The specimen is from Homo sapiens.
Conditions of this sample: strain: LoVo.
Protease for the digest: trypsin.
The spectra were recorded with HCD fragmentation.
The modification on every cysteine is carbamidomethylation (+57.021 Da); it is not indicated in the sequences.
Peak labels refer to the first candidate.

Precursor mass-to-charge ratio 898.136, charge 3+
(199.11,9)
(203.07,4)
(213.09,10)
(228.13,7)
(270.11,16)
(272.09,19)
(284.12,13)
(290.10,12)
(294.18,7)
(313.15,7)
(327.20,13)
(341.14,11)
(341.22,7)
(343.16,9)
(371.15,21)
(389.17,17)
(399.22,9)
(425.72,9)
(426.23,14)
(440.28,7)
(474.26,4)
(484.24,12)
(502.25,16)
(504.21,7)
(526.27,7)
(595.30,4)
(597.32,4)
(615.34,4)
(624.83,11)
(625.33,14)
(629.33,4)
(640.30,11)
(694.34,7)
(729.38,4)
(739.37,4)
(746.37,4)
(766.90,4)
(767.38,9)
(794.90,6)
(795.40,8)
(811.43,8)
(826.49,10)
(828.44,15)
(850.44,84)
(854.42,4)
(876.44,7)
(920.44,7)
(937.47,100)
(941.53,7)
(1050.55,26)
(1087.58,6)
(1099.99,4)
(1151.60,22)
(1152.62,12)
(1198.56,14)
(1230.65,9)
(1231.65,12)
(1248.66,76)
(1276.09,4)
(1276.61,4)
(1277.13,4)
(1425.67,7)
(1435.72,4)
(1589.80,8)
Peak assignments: 526.27 (y4), 640.30 (y5 +N), 850.44 (y7 +PL), 425.72 (y7++), 937.47 (y8 +S), 1050.55 (y9 +I), 1151.60 (y10 +T), 1248.66 (y11 +P), 624.83 (y11++), 794.90 (y15++), 876.44 (y16++ +Y), 1152.62 (y21++), 203.07 (b2 +SD), 290.10 (b3 +S), 389.17 (b4 +V), 502.25 (b5 +I), 615.34 (b6 +L), 729.38 (b7 +N), 828.44 (b8 +V), 941.53 (b9 +L), 920.44 (y8-NH3), 1230.65 (y11-H2O), 272.09 (b3-H2O), 371.15 (b4-H2O), 484.24 (b5-H2O), 597.32 (b6-H2O), 811.43 (b8-NH3), 1087.58 (b10-NH3), 474.26 (a5), 199.11 (int(PT)), 213.09 (int(PD)), 228.13 (int(LN)), 270.11 (int(GPD)), 284.12 (int(PDA)), 327.20 (int(LNV)), 341.14 (int(GPDA)), 341.22 (int(ILN)), 399.22 (int(PTIS)), 440.28 (int(VILN)), 625.33 (y11++ isotope), 795.40 (y15++ isotope), 1231.65 (y11-H2O isotope)
Shortlist:
#1 SDSVILNVLYGPDAPTISPLNTSYR	very high, 99%
PTMs: none
Cleavages seen: 16 of 24
Measured neutral mass: 2691.386 Da
Stretches of unproven order: S1-D2, G11-A14, P19-L20, T22-R25